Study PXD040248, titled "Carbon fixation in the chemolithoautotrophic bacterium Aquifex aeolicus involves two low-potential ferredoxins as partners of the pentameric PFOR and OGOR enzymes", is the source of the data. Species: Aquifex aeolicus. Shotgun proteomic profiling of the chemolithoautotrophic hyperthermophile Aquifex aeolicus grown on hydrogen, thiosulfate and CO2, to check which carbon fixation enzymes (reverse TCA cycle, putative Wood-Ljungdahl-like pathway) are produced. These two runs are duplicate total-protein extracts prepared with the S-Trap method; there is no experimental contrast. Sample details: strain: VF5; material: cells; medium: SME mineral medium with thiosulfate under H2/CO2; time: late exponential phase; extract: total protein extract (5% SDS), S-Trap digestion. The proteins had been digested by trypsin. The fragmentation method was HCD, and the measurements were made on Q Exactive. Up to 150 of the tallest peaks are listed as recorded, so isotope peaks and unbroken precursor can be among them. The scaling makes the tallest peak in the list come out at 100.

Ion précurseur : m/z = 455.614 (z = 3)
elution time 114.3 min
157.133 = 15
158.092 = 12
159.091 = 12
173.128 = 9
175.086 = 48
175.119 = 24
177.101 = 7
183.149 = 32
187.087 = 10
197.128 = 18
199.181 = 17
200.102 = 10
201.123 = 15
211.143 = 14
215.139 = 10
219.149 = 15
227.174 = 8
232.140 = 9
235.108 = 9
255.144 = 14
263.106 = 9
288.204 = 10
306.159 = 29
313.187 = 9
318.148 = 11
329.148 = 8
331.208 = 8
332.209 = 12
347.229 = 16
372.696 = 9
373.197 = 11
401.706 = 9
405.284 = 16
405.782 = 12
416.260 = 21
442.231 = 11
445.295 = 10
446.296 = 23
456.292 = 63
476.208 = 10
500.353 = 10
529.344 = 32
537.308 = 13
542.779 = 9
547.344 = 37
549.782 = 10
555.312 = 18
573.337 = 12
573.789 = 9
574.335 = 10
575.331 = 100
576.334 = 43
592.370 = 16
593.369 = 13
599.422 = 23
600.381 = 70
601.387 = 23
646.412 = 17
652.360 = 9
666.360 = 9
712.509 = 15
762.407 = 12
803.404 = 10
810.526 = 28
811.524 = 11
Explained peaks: 175.119 = y(1); 288.204 = y(2); 416.260 = y(3); 529.344 = y(4); 600.381 = y(5); 227.174 = b(2); 555.312 = b(5); 652.360 = b(6); 158.092 = y(1)-NH3; 199.181 = a(2); 313.187 = int. LAQ; 442.231 = int. LAQE; 601.387 = y(5) 13C
Plausible peptides:
1. ILAQEPIAIQLR - 99%
Chemical formula: C62H109N17O17; Backbone bonds with an ion: 8 of 11; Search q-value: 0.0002; From protein: Protein QmcA (ebs, O67057); Protein's organism: Aquifex aeolicus; Neutral mass: 1363.820 Da; Order taken from the database: A3-E5
Probably mixed in: YATLGDVVTVTVK (3+, m/z 455.93): 235.108 = b(2); 347.229 = y(3); 446.296 = y(4); 547.344 = y(5); 646.412 = y(6)